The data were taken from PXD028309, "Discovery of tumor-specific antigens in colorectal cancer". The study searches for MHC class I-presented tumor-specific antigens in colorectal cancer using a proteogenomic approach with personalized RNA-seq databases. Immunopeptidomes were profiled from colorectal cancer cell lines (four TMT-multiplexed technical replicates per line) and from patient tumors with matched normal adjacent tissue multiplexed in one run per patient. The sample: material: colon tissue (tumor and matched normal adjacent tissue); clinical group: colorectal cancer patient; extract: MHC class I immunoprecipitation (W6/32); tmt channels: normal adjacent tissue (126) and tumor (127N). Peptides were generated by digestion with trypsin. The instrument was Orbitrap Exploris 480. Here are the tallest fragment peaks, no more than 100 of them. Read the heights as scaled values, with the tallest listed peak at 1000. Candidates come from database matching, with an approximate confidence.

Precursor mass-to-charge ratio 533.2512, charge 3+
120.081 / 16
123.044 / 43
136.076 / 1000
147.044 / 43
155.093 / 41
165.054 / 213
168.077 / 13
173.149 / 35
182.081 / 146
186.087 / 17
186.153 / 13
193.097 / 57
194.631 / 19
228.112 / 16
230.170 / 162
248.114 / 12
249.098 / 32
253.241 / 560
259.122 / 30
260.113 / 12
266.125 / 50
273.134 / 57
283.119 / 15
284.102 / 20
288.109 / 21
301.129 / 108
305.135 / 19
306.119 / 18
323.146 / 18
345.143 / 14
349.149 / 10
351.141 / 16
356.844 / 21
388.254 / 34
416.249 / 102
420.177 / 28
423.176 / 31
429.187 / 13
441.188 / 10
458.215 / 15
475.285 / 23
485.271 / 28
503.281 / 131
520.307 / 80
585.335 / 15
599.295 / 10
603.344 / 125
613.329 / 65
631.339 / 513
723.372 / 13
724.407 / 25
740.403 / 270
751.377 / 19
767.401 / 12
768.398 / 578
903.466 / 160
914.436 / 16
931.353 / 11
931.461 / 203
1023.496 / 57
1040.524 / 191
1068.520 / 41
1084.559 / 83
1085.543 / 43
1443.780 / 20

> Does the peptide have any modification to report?
Yes, namely a TMT 6/10/11-plex tag on the N-terminus.

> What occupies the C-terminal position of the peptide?
Tyrosine (Y).

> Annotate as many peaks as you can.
[(182.081, "y1 +Y"), (345.143, "y2 +Y"), (416.249, "b1 +[TMT6plex]-W"), (503.281, "b2 +S"), (631.339, "b3 +Q"), (768.398, "b4 +H"), (931.461, "b5 +Y"), (1068.520, "b6 +H"), (485.271, "b2-H2O"), (613.329, "b3-H2O"), (751.377, "b4-NH3"), (914.436, "b5-NH3"), (388.254, "a1"), (475.285, "a2"), (603.344, "a3"), (740.403, "a4"), (903.466, "a5"), (1040.524, "a6"), (186.087, "internal-QG"), (266.125, "internal-QH"), (273.134, "internal-HY-CO"), (301.129, "internal-HY"), (323.146, "internal-HQG"), (349.149, "internal-QGY"), (429.187, "internal-QHY"), (136.076, "imm(Y)"), (230.170, "tag ion")]

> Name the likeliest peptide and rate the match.
- [TMT6plex]-WSQHYHQGYY, secure

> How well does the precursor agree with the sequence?
m/z (calc) = 533.2510; error = +0.3 ppm.

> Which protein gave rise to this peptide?
Heterogeneous nuclear ribonucleoprotein U (HNRNPU, Q00839), residues 816 to 825.

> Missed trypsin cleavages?
It has none.